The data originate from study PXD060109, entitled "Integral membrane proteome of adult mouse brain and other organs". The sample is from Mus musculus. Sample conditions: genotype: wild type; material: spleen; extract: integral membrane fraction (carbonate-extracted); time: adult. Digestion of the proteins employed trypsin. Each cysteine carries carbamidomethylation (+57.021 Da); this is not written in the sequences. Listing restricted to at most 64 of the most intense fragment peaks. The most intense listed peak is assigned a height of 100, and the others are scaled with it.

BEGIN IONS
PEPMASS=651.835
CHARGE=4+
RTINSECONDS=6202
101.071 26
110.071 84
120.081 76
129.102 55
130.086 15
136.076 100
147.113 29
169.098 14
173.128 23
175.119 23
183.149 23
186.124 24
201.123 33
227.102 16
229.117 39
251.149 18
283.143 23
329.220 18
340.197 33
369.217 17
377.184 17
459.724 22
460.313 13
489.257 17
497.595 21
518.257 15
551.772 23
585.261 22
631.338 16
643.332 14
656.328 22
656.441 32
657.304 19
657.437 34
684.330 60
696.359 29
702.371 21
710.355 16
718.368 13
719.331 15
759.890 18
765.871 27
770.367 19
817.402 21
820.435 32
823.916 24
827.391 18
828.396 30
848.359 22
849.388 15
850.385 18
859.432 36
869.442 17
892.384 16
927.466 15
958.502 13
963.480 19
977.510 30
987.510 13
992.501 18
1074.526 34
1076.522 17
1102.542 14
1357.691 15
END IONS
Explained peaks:
* 101.071 = immonium Q
* 110.071 = immonium H
* 120.081 = immonium F
* 136.076 = immonium Y
* 340.197 = y3+
* 459.724 = b8++
* 585.261 = b5+
* 684.330 = b6+
* 696.359 = y6+
* 710.355 = b12++
* 759.890 = b13++
* 823.916 = b14++
* 859.432 = y7+
* 958.502 = y8+
* 1076.522 = b18++
Sequence: DREPSVPHFKPEVQVYENIHLA (confidence 0.90)
Mods: none; Calculated mass: 2603.3132 Da; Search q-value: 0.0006; Protein's organism: Mus musculus; Observed mass: 2603.311 Da